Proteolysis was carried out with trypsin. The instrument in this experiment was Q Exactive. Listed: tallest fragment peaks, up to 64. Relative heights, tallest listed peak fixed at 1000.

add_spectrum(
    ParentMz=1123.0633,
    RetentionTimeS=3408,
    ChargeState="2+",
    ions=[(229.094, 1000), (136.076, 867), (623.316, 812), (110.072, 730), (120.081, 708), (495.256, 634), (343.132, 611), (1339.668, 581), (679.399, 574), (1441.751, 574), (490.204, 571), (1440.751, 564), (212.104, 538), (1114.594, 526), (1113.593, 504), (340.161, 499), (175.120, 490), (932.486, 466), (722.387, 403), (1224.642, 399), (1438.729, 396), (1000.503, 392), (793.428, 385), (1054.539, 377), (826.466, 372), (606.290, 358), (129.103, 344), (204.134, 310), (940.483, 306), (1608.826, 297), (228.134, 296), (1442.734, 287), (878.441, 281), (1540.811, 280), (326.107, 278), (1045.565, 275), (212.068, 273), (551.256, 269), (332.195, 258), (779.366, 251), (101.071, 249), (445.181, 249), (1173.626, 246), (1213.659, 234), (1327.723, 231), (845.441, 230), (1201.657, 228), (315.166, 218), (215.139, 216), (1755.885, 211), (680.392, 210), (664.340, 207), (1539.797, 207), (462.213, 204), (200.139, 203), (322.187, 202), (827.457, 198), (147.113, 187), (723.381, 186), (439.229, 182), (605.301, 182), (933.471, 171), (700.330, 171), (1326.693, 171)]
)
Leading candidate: NNNFFGLVDGLNFAVQYQGK (0.99)
Calculated monoisotopic mass: 2244.0964 Da
Error: +7.0 ppm
Backbone bonds with an ion: 16 of 19
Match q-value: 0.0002
Fragment annotation:
| m/z | ion |
|---|---|
| 101.071 | Q immonium |
| 120.081 | F immonium |
| 129.103 | y1-18 |
| 136.076 | Y immonium |
| 147.113 | y1 |
| 200.139 | int. LN-28 |
| 204.134 | y2 |
| 212.068 | b2-17 |
| 228.134 | int. LN |
| 229.094 | b2 |
| 315.166 | y3-17 |
| 326.107 | b3-17 |
| 332.195 | y3 |
| 343.132 | b3 |
| 490.204 | b4 |
| 495.256 | y4 |
| 606.290 | y5-17 |
| 623.316 | y5 |
| 722.387 | y6 |
| 793.428 | y7 |
| 878.441 | y16^2+ |
| 940.483 | y8 |
| 1000.503 | y18-17^2+ |
| 1054.539 | y9 |
| 1224.642 | y11 |
| 1339.668 | y12 |
| 1438.729 | y13 |
| 1608.826 | y15 |
| 1755.885 | y16 |